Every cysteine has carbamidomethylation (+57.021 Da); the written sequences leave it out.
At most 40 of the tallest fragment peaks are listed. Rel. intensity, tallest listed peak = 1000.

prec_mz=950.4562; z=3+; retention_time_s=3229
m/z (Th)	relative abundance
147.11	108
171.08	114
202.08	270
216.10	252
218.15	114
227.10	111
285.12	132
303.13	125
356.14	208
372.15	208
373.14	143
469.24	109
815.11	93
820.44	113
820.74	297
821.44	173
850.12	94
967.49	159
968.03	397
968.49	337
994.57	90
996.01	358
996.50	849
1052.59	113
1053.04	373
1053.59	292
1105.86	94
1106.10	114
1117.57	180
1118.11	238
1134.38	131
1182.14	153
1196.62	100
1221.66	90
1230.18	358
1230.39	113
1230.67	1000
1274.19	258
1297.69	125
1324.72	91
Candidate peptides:
1) SNTSPEELGPLAN[Deamidated]QLTSDYGRLASEAK	weak, 55%
2) SNTSPEELGPLANQ[Deamidated]LTSDYGRLASEAK	very weak, 30%
The site of the modification is ambiguous.
Taxon: Homo sapiens
Fragment matches (best match): 996.50: y_19++, 1053.04: y_20++, 202.08: b_2+, 356.14: internal PEE, 372.15: b_4-H2O+, 1117.57: y_21++, 373.14: b_4-NH3+, 285.12: b_3-H2O+, 303.13: b_3+, 218.15: y_2+, 147.11: y_1+

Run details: The specimen is from Homo sapiens. Digestion was done with trypsin. Fragmentation was carried out by HCD.